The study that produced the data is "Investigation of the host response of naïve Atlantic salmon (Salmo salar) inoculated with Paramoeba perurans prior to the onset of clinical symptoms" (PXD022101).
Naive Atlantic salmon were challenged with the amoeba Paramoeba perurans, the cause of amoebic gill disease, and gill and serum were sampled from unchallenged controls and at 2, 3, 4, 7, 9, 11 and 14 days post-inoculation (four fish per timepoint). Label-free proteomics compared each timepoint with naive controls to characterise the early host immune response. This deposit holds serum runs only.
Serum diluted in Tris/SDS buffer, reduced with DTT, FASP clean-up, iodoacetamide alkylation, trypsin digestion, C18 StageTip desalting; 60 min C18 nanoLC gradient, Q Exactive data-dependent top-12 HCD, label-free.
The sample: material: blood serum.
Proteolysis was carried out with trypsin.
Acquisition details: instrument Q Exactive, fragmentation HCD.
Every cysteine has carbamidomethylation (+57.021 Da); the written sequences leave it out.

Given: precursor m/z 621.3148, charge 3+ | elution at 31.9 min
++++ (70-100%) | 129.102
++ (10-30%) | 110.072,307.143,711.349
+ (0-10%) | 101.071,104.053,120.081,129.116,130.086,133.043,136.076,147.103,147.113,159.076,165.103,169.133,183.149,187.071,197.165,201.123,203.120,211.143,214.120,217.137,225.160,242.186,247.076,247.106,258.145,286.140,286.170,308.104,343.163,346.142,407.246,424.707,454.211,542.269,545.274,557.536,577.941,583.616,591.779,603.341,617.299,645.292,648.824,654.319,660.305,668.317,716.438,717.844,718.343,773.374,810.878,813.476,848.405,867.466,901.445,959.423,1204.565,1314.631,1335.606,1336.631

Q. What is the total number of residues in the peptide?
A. 16 residues long.

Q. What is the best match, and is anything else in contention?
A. LKGEVMDLQHGSLFCK - 99%

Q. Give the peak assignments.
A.
101.071	imm. Q
104.053	imm. M
110.072	imm. H
120.081	imm. F
129.102	y1-H2O
130.086	y1-NH3
133.043	imm. C(cam)
147.113	y1
225.160	b2-NH3
242.186	b2
258.145	internal-GSL
286.140	internal-GEV
307.143	y2
346.142	internal-VMD
424.707	y7++
454.211	y3
545.274	y9++
583.616	y15+++
654.319	y5
668.317	y11++
711.349	y6
717.844	y12++
773.374	b7
810.878	y14++
848.405	y7
1204.565	y10
1335.606	y11